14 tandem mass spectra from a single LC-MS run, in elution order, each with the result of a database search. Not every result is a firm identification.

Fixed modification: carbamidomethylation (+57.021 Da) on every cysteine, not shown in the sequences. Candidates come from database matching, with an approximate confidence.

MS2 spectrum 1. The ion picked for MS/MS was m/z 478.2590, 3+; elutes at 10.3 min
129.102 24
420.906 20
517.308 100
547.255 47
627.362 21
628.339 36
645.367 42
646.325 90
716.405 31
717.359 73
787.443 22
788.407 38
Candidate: KAM(ox)EAVAAQGK(gg)AK, 90%
Peak labels: y4 = 517.308 | y5 +Q = 645.367 | y6 +A = 716.405 | y7 +A = 787.443 | b5 = 547.255 | b6 +V = 646.325 | b7 +A = 717.359 | y1-18 = 129.102 | y5-17 = 628.339

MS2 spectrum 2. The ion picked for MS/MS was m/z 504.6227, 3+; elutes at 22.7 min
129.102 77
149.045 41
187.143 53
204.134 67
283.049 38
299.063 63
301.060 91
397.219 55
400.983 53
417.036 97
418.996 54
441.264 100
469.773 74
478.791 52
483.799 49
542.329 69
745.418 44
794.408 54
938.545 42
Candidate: KSSATVGPK(gg)APAVGK, 90%
Peak labels: y2 +GK = 204.134 | y6 = 542.329 | y8(2+) +PK(gg) = 441.264 | y9 +G = 938.545 | y9(2+) = 469.773 | y1-18 = 129.102 | internal GPK(gg) = 397.219

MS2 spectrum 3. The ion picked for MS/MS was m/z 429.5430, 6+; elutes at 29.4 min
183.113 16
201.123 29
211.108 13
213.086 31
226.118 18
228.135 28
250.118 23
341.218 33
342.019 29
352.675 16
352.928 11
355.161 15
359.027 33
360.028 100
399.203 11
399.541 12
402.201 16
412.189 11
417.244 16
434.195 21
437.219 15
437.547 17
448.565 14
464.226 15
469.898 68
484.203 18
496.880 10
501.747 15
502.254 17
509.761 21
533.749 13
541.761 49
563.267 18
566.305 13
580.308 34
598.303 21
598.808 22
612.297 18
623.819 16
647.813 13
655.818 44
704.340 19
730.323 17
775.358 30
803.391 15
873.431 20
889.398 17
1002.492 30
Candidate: LNYKPQEEYPDLSKHNNHM(ox)AK, 90%
Peak labels: y6 = 730.323 | y7(2+) +H = 434.195 | y9(2+) +SK = 541.761 | y10(2+) +L = 598.303 | y10(3+) = 399.203 | y11(2+) +D = 655.818 | y11(3+) = 437.547 | y12(2+) +P = 704.340 | y12(3+) = 469.898 | b2 +LN = 228.135 | b7 = 873.431 | b7(2+) = 437.219 | b8 +E = 1002.492 | b8(2+) = 501.747 | y2-17 = 201.123 | y7-64 = 803.391 | y7-64(2+) = 402.201 | y9-64(2+) = 509.761 | y10-64(2+) = 566.305 | y11-64(2+) = 623.819 | b2-17 = 211.108 | internal PQE = 355.161 | internal PQEE = 484.203 | y10(2+) M+1 = 598.808

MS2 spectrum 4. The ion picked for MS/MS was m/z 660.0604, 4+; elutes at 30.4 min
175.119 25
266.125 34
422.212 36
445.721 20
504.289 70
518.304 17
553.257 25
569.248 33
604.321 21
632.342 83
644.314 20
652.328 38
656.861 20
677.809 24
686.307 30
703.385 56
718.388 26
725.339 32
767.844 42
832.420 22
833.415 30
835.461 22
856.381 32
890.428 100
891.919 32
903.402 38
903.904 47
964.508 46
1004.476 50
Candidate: HQGVM(ox)VGMGQKDSYVGDEAQSK(gg)R, 55% or HQGVMVGM(ox)GQKDSYVGDEAQSK(gg)R, 40%
The fragments leave the site open.
Peak labels, taking the likeliest candidate: y1 +R = 175.119 | y3 +SK(gg) = 504.289 | y4 +Q = 632.342 | y5 +A = 703.385 | y6 +E = 832.420 | y8 +GD = 1004.476 | b2 +HQ = 266.125 | b4 +GV = 422.212 | b5 +M(ox) = 569.248 | b7 +VG = 725.339 | b8 +M = 856.381 | b13(2+) = 686.307 | b14(2+) +Y = 767.844 | b17(2+) +VGD = 903.402 | b6-64 = 604.321 | b17(2+) M+1 = 903.904

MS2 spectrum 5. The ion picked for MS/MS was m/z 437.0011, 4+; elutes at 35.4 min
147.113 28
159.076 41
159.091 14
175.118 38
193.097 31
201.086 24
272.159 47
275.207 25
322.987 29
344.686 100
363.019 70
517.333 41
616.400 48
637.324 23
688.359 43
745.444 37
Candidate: TGLIK(gg)GSGTAEVELKK, 90%
Peak labels: y1 +K = 147.113 | y2 +K = 275.207 | y4 +EL = 517.333 | y5 +V = 616.400 | y6 +E = 745.444 | b2 +TG = 159.076 | b3 +L = 272.159 | internal AE = 201.086

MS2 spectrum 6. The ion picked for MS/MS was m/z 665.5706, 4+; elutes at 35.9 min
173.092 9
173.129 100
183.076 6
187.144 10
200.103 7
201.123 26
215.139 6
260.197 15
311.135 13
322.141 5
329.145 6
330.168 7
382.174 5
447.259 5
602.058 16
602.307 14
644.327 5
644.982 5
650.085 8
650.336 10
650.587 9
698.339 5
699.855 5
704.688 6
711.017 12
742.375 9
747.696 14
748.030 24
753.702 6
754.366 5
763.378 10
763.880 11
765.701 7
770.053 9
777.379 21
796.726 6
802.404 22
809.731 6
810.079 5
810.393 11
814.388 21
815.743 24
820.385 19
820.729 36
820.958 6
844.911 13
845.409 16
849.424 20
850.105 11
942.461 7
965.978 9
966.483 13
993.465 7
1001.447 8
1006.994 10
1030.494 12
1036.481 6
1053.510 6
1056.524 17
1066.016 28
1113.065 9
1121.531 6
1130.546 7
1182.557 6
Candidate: SLEAQAEK(gg)YSQKEDKYEEEIK, 90%
Peak labels: y2 +IK = 260.197 | y6 = 810.393 | y8 +DK = 1053.510 | y9 +E = 1182.557 | y12(2+) +SQK = 763.378 | y13(2+) +Y = 844.911 | y14(2+) +K(gg) = 965.978 | y14(3+) = 644.327 | y15(2+) +E = 1030.494 | y16(2+) +A = 1066.016 | y16(3+) = 711.017 | y17(3+) +Q = 753.702 | y18(3+) +A = 777.379 | y19(3+) +E = 820.385 | b2 +SL = 201.123 | b3 +E = 330.168 | b16(2+) = 1006.994 | y8-17 = 1036.481 | y12-18(2+) = 754.366 | y17-17(2+) = 1121.531 | a2 = 173.129 | internal AQ = 200.103 | internal EAQ-18 = 311.135 | internal EAQ = 329.145 | y12(2+) M+1 = 763.880 | y13(2+) M+1 = 845.409 | y14(2+) M+1 = 966.483

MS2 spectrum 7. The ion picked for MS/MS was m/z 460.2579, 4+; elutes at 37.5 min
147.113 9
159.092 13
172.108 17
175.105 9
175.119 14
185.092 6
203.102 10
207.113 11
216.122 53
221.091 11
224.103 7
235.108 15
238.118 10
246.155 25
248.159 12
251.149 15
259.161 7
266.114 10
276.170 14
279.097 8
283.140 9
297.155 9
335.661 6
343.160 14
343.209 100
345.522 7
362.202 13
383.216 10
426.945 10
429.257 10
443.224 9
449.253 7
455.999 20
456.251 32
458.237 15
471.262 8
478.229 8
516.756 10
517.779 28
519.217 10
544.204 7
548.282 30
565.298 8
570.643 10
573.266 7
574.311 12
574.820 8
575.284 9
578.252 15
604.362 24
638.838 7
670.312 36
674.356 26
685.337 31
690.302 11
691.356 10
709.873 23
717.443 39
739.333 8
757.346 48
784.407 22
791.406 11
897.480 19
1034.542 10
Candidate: KKYAAELHLVHWNTK, 99%
Peak labels: y1 +K = 147.113 | y2 +T = 248.159 | y3 +N = 362.202 | y4 +W = 548.282 | y5 +H = 685.337 | y6 +V = 784.407 | y7 +L = 897.480 | y7(2+) = 449.253 | y8 +H = 1034.542 | y8(2+) = 517.779 | y8(3+) = 345.522 | y9(2+) +L = 574.311 | y9(3+) = 383.216 | y10(2+) +E = 638.838 | y11(2+) +A = 674.356 | y12(2+) +A = 709.873 | y13(2+) +Y = 791.406 | y14(3+) +K = 570.643 | b4(2+) = 246.155 | b8(2+) = 471.262 | p-17(4+) = 455.999 | immonium W = 159.092 | p-17(4+) M+1 = 456.251
Further peaks fit a co-eluting peptide: NGKYDLDFKSPDDPAR [z=4] - y1 = 175.119 | y3 = 343.209 | y4 = 458.237 | b5 = 578.252 | y6 = 670.312 | y7 = 757.346

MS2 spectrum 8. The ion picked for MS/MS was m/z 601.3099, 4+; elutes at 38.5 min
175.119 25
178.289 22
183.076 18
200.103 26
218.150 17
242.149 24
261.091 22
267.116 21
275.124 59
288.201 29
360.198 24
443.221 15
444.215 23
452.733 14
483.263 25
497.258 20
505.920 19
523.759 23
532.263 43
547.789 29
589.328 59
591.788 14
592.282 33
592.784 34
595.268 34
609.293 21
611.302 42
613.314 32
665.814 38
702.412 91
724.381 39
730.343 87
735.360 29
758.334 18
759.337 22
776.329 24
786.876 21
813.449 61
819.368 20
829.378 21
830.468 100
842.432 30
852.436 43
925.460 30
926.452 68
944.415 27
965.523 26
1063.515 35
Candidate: AQKDEEKMEIQEIQLK(gg)EAK, 90%
Peak labels: y2 +AK = 218.150 | y4 +K(gg)E = 589.328 | y5 +L = 702.412 | y6 +Q = 830.468 | b2 +AQ = 200.103 | b4 +KD = 443.221 | b11(2+) = 665.814 | b11(3+) = 444.215 | b12(2+) +E = 730.343 | b13(2+) +I = 786.876 | y6-17 = 813.449 | b2-17 = 183.076 | b10-18(2+) = 592.784

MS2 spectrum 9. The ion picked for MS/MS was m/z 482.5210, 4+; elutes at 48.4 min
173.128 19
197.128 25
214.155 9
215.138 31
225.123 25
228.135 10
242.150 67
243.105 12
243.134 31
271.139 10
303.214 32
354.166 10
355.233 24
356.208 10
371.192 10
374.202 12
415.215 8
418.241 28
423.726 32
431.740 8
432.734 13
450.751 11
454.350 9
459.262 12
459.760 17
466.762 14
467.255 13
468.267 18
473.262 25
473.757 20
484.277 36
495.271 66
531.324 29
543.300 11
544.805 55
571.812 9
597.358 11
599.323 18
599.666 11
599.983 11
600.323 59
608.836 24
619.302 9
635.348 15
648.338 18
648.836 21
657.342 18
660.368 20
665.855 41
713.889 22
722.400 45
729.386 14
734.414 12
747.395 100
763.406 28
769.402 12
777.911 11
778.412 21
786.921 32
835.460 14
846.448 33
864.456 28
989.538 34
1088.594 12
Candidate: IQLELNQVK(gg)SEIDRK, 99%
Peak labels: y2 +RK = 303.214 | y3 +D = 418.241 | y4 +I = 531.324 | y5 +E = 660.368 | y6 +S = 747.395 | y6(2+) = 374.202 | y7 +K(gg) = 989.538 | y7(2+) = 495.271 | y8 +V = 1088.594 | y8(2+) = 544.805 | y9(2+) +Q = 608.836 | y10(2+) +N = 665.855 | y11(2+) +L = 722.400 | y12(2+) +E = 786.921 | b2 +IQ = 242.150 | b3 +L = 355.233 | b4 +E = 484.277 | b5 +L = 597.358 | y6-18 = 729.386 | y9-17(2+) = 600.323 | y10-17(2+) = 657.342 | y11-17(2+) = 713.889 | y12-18(2+) = 777.911 | y12-17(2+) = 778.412 | b2-17 = 225.123 | b4-17 = 467.255 | a2 = 214.155 | internal LE-28 = 215.138 | internal LN = 228.135 | internal LE = 243.134 | internal QLE = 371.192

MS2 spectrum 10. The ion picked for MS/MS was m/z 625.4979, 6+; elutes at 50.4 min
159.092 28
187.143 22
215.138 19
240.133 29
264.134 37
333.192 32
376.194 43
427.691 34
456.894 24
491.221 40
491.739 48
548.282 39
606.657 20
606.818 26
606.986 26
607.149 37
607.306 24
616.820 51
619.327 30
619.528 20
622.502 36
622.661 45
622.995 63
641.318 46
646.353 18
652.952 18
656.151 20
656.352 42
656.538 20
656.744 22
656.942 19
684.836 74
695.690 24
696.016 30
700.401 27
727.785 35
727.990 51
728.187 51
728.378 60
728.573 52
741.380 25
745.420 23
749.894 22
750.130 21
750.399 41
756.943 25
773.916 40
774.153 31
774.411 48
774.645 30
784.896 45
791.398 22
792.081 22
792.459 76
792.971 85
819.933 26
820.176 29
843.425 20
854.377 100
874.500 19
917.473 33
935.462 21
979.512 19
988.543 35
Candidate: ITEKPSPPEKLGVTSVSKDSVSLSWLKPEHDGGSR, 90%
Peak labels: y4 = 376.194 | y5 +D = 491.221 | y8 +PEH = 854.377 | y8(2+) = 427.691 | y9(2+) +K = 491.739 | y10(2+) +L = 548.282 | y11(2+) +W = 641.318 | y12(2+) +S = 684.836 | y12(3+) = 456.894 | y13(2+) +L = 741.380 | y14(2+) +S = 784.896 | y17(2+) +DSV = 935.462 | y19(3+) +SK = 695.690 | y22(3+) +TSV = 791.398 | y24(3+) +GV = 843.425 | b2 +IT = 215.138 | b9 = 979.512 | b19-18(2+) = 988.543 | a2 = 187.143 | p-18(6+) = 622.502 | p-17(6+) = 622.661 | p(5+) = 750.399 | immonium W = 159.092

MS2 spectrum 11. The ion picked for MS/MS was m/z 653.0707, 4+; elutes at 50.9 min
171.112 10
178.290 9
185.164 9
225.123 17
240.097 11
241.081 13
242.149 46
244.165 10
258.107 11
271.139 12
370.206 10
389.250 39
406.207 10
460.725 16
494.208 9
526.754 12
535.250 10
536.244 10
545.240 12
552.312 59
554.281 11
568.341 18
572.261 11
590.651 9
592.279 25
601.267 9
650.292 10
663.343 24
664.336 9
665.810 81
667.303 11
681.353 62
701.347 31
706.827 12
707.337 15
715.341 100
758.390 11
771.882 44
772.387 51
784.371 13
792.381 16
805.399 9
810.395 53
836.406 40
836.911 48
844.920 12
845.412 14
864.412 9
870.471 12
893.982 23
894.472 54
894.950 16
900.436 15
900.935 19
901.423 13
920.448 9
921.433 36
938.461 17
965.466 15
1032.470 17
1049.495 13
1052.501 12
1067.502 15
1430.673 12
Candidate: LQQFFNHHMFVLEQEEYKK(gg), 50% or LQQFFNHHMFVLEQEEYK(gg)K, 45%
The fragments leave the site open.
Peak labels, taking the likeliest candidate: y2 +KK(gg) = 389.250 | y3 +Y = 552.312 | y4 +E = 681.353 | y5 +E = 810.395 | y6 +Q = 938.461 | y7 +E = 1067.502 | b2 +LQ = 242.149 | b3 +Q = 370.206 | b5 +FF = 664.336 | b8 +NHH = 1052.501 | b8(2+) = 526.754 | b9(2+) +M = 592.279 | b10(2+) +F = 665.810 | b11(2+) +V = 715.341 | b12(2+) +L = 771.882 | b13(2+) +E = 836.406 | b14(2+) +Q = 900.436 | y4-18 = 663.343 | y5-18 = 792.381 | y6-18 = 920.448 | y6-17 = 921.433 | y6-18(2+) = 460.725 | y7-18 = 1049.495 | b2-17 = 225.123 | b11-17(2+) = 706.827 | internal EQ-18 = 240.097 | internal EQ = 258.107 | b12(2+) M+1 = 772.387 | b13(2+) M+1 = 836.911 | b14(2+) M+1 = 900.935

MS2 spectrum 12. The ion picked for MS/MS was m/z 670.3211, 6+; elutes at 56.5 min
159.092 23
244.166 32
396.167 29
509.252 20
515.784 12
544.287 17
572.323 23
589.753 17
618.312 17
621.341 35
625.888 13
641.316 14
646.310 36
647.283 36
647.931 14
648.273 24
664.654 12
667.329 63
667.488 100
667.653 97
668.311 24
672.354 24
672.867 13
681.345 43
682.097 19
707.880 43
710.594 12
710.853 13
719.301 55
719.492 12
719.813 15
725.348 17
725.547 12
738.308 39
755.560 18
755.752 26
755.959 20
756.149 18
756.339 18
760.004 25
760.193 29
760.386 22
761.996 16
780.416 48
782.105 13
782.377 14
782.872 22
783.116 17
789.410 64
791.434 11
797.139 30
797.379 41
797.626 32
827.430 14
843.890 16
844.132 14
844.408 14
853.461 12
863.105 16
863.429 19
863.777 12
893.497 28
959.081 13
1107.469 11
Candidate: (pyro)-QFHLHWGSSDDHGSEHTVDGVKYAAELHLVHWNPK, 99%
Peak labels: y2 +PK = 244.166 | y4 +WN = 544.287 | y5 +H = 681.345 | y6 +V = 780.416 | y7 +L = 893.497 | y8(2+) +H = 515.784 | y9(2+) +L = 572.323 | y11(2+) +AE = 672.354 | y12(2+) +A = 707.880 | y13(2+) +Y = 789.410 | y14(2+) +K = 853.461 | y16(3+) +GV = 621.341 | y23(3+) = 863.105 | b3 +(pyro)-QFH = 396.167 | b4 +L = 509.252 | b5 +H = 646.310 | b10(2+) = 589.753 | b17(3+) = 647.931 | b19(3+) +VD = 719.301 | b20(3+) +G = 738.308 | a5 = 618.312 | p-17(6+) = 667.488 | immonium W = 159.092 | p-17(6+) M+1 = 667.653

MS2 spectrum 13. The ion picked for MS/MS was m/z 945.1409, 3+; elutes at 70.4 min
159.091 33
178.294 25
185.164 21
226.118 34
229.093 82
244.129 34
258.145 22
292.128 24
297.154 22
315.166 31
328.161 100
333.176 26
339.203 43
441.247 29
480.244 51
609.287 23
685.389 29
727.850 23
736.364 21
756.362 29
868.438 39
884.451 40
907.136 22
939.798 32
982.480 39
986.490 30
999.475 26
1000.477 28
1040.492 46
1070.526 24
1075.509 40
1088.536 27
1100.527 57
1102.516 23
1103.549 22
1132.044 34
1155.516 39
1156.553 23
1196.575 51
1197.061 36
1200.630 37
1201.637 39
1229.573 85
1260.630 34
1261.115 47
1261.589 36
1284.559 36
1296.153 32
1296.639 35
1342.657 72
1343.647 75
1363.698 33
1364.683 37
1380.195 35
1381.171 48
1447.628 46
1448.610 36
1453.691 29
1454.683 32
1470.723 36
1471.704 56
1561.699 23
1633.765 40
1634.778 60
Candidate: DKAKELWDTLYQLETDKFEFGEK, 90%
Peak labels: y3 +GEK = 333.176 | y4 +F = 480.244 | y5 +E = 609.287 | y6 +F = 756.362 | y7 +K = 884.451 | y8 +D = 999.475 | y9 +T = 1100.527 | y10 +E = 1229.573 | y11 +L = 1342.657 | y12 +Q = 1470.723 | y13 +Y = 1633.765 | b2 +DK = 244.129 | b3 +A = 315.166 | b6 +KEL = 685.389 | b8 +WD = 986.490 | b10 +TL = 1200.630 | b11 +Y = 1363.698 | y2-18 = 258.145 | y12-17 = 1453.691 | b2-18 = 226.118 | b3-18 = 297.154 | b9-17 = 1070.526 | immonium W = 159.091 | y8 M+1 = 1000.477 | b10 M+1 = 1201.637 | y12-17 M+1 = 1454.683 | y13 M+1 = 1634.778

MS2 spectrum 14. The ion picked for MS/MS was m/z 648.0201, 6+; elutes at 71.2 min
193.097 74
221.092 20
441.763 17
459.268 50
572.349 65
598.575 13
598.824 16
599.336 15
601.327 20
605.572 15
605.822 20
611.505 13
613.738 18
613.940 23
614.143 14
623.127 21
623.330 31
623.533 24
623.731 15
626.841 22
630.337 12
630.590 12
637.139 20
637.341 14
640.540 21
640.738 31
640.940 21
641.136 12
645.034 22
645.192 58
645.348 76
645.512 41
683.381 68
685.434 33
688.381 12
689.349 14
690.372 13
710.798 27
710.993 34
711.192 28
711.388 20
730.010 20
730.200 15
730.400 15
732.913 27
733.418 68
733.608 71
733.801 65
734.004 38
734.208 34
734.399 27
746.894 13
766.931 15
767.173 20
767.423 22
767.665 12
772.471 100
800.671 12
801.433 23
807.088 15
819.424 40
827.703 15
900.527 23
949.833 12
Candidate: GYLDKLEPSKITKFENAFLSHVISQHQSLLGNIR, 90%
Peak labels: y4 = 459.268 | y5 +L = 572.349 | y6 +L = 685.434 | y7 +S = 772.471 | y8 +Q = 900.527 | y11(2+) +SQH = 626.841 | y12(2+) +I = 683.381 | y13(2+) +V = 732.913 | y14(2+) +H = 801.433 | b2 +GY = 221.092 | b6 = 690.372 | b7 +E = 819.424 | b21(3+) = 807.088 | y8-18(2+) = 441.763 | a2 = 193.097 | p-17(6+) = 645.192

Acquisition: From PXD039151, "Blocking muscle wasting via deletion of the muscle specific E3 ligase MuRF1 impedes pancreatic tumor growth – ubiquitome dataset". Sampled organism(s): Mus musculus. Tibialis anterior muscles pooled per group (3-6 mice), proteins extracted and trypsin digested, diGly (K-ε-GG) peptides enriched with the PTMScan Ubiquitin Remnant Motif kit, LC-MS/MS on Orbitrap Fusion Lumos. Recorded for this sample: material: tibialis anterior muscle (pooled); extract: diGly (K-ε-GG) ubiquitin remnant peptide enrichment. Proteins were proteolysed with trypsin. Acquisition details: instrument Orbitrap Fusion Lumos, fragmentation HCD.